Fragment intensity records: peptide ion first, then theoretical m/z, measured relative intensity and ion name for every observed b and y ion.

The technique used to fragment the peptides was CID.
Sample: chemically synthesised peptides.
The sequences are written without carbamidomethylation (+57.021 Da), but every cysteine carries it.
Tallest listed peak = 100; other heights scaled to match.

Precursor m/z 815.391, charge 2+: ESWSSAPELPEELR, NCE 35
288.20	1	y2+
403.16	2	b3+
417.25	1	y3+
443.24	1	y7++
490.19	2	b4+
491.76	1	y8++
527.28	1	y9++
546.29	1	y4+
577.23	7	b5+
614.31	2	y11++
643.34	33	y5+
648.26	17	b6+
707.35	7	y12++
745.32	4	b7+
750.87	2	y13++
756.43	7	y6+
874.36	2	b8+
885.47	2	y7+
982.52	100	y8+
987.44	13	b9+
1053.56	15	y9+
1084.49	1	b10+
1140.59	10	y10+
1213.54	1	b11+
1227.62	5	y11+
1342.58	1	b12+
1413.70	1	y12+

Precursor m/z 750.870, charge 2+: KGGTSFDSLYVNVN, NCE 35
232.13	2	y2+
243.15	1	b3+
346.17	8	y3+
347.16	1	b7++
445.24	6	y4+
528.75	1	b10++
578.29	6	b11++
578.29	6	b6+
608.30	13	y5+
635.31	49	b12++
684.84	100	b13++
693.32	7	b7+
721.39	1	y6+
780.35	3	b8+
808.42	1	y7+
893.44	19	b9+
1056.50	22	b10+
1070.52	1	y9+
1155.57	37	b11+
1157.55	1	y10+
1269.61	14	b12+
1368.68	3	b13+

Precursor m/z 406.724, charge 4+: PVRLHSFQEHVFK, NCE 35
147.11	11	y1+
177.12	1	b3++
177.44	1	y4+++
197.13	5	b2+
201.80	1	b5+++
220.46	1	y5+++
263.14	1	y6+++
265.66	24	y4++
279.83	3	b7+++
294.18	34	y2+
302.19	56	b5++
312.16	6	y7+++
322.52	5	b8+++
330.18	5	y5++
341.17	6	y8+++
345.71	15	b6++
353.23	8	b3+
386.86	13	y9+++
393.25	46	y3+
394.21	13	y6++
411.22	19	b10+++
419.24	10	b7++
424.56	4	y10+++
444.24	49	b11+++
466.31	15	b4+
467.74	15	y7++
476.59	37	y11+++
483.27	14	b8++
493.26	77	b12+++
509.61	100	y12+++
511.26	58	y8++
530.31	22	y4+
547.79	40	b9++
579.79	2	y9++
603.37	14	b5+
616.32	55	b10++
659.35	9	y5+
665.85	19	b11++
714.38	3	y11++
787.41	7	y6+
837.47	2	b7+

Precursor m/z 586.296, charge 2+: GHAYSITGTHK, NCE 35
195.09	39	b2+
266.12	40	b3+
272.15	1	y5++
284.17	3	y2+
315.16	1	b6++
372.21	1	y7++
385.22	3	y3+
394.19	1	b8++
429.19	16	b4+
442.24	10	y4+
489.26	5	y9++
513.24	9	b10++
516.22	9	b5+
543.29	20	y5+
557.79	5	y10++
629.30	12	b6+
656.37	11	y6+
730.35	11	b7+
743.40	40	y7+
787.37	3	b8+
888.42	14	b9+
906.47	65	y8+
977.51	100	y9+
1025.48	8	b10+